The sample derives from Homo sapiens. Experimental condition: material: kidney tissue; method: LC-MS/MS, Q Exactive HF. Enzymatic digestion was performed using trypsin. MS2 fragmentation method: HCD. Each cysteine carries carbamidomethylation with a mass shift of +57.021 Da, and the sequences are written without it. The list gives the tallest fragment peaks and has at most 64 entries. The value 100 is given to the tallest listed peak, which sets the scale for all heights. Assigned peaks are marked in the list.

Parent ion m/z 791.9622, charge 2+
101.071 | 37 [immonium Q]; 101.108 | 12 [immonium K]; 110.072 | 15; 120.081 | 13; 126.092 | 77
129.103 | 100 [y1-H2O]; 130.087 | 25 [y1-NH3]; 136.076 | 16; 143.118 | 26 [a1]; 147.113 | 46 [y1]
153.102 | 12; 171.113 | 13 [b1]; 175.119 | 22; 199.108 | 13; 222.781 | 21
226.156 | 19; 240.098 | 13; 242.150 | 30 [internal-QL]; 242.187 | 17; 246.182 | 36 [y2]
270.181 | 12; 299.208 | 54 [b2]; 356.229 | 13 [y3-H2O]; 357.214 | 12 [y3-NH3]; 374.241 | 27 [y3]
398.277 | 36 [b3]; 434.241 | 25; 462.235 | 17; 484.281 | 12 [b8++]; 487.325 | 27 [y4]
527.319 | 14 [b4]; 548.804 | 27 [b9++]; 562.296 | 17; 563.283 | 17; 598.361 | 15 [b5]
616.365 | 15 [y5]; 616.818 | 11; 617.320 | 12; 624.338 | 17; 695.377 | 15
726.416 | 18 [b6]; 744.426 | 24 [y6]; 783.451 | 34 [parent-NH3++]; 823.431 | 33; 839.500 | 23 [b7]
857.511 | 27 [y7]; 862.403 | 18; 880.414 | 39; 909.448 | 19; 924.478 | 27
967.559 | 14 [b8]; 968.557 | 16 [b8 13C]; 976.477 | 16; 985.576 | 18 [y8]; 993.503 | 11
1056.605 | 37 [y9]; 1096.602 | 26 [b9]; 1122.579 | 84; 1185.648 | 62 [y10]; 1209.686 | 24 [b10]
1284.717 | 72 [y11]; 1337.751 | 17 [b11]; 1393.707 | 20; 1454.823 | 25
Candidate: (+42.01)-KKVEAQLQELQVK
Probability: 99%
Modifications: acetylation on the N-terminus; Elemental formula: C70H123N19O22; Monoisotopic mass: 1581.9090 Da; Share of listed intensity explained: 60%; Protein: Myosin-9 (MYH9, P35579); Position in protein: 1248-1260; Taxon: Homo sapiens; Order not shown by the fragments: none